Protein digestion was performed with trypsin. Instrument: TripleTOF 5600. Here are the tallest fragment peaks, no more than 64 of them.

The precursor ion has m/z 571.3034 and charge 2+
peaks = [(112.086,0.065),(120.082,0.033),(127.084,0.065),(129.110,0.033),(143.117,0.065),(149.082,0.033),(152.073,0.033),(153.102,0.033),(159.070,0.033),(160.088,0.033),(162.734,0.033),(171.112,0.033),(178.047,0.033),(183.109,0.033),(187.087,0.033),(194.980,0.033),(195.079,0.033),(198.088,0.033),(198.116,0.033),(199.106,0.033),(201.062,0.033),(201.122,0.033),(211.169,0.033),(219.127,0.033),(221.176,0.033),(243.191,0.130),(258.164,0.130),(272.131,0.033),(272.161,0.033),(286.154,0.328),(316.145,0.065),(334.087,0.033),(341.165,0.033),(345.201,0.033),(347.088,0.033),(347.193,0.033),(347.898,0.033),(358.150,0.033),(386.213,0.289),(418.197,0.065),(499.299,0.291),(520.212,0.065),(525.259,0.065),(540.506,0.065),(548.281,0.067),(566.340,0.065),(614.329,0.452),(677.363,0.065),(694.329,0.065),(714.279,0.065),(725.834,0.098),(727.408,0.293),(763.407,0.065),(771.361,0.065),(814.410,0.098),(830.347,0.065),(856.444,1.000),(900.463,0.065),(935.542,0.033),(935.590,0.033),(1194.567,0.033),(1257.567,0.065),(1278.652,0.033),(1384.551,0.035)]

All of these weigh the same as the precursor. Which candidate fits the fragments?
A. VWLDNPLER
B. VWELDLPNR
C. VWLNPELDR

Choice B (VWELDLPNR).

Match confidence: 99%
Peak labels: y(3) (386.21); y(4) (499.30); y(5) (614.33); y(6) (727.41); y(7) (856.44); b(2) (286.15); y(2)-NH3 (272.13); immonium R-NH3 (112.09)